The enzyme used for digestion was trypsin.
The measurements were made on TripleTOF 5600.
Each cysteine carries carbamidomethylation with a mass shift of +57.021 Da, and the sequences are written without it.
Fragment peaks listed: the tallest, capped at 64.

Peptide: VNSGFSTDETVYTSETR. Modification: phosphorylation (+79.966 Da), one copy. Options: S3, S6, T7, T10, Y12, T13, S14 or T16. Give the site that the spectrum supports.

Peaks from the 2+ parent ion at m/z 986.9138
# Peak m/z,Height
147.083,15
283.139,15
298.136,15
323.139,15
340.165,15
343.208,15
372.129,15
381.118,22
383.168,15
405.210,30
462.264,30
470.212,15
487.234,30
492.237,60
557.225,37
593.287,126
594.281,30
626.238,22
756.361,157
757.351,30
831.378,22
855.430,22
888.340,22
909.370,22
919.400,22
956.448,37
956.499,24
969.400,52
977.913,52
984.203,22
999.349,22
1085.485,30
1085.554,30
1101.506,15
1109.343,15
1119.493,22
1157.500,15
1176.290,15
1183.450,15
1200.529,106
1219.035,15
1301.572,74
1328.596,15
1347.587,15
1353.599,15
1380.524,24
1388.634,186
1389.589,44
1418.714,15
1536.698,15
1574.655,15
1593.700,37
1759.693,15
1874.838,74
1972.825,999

Agreement with b3 at 381.118 and y12 at 1388.634 is found for S3 but not for S6. With the modification on S3 there is a fit to b3 at 381.118, y11 at 1301.572 and y12 at 1388.634; with it on T7 there is not. y10 at 1200.529, y11 at 1301.572 and y12 at 1388.634: consistent with S3, not with T10. The position is S3, as in VNS(ph)GFSTDETVYTSETR.

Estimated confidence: secure
Peaks accounted for:
405.210: y3
492.237: y4
593.287: y5
756.361: y6
855.430: y7
1200.529: y10
1301.572: y11
1388.634: y12
1759.693: y15
381.118: b3
1380.524: b12
831.378: y15-98(2+)
283.139: b3-98
340.165: b4-98
487.234: b5-98
999.349: b9-18
1119.493: b11-98
977.913: parent-18(2+)